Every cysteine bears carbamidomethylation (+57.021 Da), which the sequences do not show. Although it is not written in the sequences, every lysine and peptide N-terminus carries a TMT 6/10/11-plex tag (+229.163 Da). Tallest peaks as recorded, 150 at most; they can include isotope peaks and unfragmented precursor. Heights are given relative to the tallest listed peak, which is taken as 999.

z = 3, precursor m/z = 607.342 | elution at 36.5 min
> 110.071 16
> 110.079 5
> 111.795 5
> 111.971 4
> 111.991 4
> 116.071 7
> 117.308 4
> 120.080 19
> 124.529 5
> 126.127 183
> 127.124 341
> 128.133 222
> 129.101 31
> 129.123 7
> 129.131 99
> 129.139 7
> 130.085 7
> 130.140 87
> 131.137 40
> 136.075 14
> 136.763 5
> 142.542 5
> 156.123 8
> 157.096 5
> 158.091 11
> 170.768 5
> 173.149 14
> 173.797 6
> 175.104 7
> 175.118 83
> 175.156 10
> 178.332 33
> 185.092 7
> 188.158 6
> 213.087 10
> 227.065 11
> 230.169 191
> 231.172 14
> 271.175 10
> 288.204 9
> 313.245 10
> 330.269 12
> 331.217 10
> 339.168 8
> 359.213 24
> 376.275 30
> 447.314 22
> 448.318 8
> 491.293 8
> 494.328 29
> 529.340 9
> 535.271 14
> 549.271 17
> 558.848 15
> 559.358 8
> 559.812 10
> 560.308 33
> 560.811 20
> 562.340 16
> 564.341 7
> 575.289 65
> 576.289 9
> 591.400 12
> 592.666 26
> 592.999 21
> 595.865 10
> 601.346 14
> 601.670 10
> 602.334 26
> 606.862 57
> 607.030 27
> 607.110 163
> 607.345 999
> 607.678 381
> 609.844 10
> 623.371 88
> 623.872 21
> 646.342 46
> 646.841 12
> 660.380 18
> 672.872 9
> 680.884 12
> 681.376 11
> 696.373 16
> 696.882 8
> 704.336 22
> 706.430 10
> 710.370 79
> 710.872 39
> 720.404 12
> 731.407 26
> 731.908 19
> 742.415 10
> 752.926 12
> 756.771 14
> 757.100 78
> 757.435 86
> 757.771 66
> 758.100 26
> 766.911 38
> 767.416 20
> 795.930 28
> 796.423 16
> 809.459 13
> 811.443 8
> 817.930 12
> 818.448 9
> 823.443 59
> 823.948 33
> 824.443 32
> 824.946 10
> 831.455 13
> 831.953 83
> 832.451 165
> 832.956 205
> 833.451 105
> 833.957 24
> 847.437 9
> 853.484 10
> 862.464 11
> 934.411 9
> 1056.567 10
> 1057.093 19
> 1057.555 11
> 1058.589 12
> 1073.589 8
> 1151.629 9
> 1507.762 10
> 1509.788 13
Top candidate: ETDEETKQILR (confidence 99%)
Modified residues: only the fixed ones; Intensity explained: 63%; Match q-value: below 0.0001; Source protein: DNA-directed RNA polymerase III subunit RPC4 (POLR3D, P05423); Protein's organism: Homo sapiens
Peak assignments: parent 3+ at 607.345 | parent 3+ isotope at 607.678 | reporter at 127.124 | reporter at 128.133 | cleaved tag at 230.169 | reporter at 126.127 | reporter at 129.131 | y8 2+ at 623.371 | reporter at 130.140 | y1 at 175.118 | b8 2+ at 710.370 | b3 at 575.289 | b10 2+ at 823.443 | b7 2+ at 646.342 | reporter at 131.137 | b8 2+ isotope at 710.872 | b9 2+ at 766.911 | b10 2+ isotope at 823.948 | b10 2+ 2nd isotope at 824.443 | y6 2+ at 494.328 | y10 2+ at 731.407 | b1 at 359.213 | b4 at 704.336 | y8 2+ isotope at 623.872 | b9 2+ isotope at 767.416 | y10 2+ isotope at 731.908 | y7 2+ at 558.848 | parent-H2O 3+ at 601.346 | cleaved tag isotope at 231.172 | y9 2+ at 680.884 | b7 2+ isotope at 646.841 | y1-NH3 at 158.091 | a1 at 331.217 | b10 2+ 3rd isotope at 824.946 | y2-NH3 at 271.175 | parent-NH3 3+ at 601.670 | y4 at 529.340 | y2 at 288.204 | b6 at 934.411 | b3 isotope at 576.289 | reporter at 129.139

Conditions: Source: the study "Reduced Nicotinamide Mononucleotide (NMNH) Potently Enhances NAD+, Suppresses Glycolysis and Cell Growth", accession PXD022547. Material from Homo sapiens was analysed. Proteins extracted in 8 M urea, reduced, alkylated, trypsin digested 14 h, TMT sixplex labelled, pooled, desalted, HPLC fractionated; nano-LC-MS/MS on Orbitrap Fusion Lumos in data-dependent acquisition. Sample details: material: cultured cells. The enzyme used for digestion was trypsin. Spectra were recorded on Orbitrap Fusion Lumos using HCD fragmentation.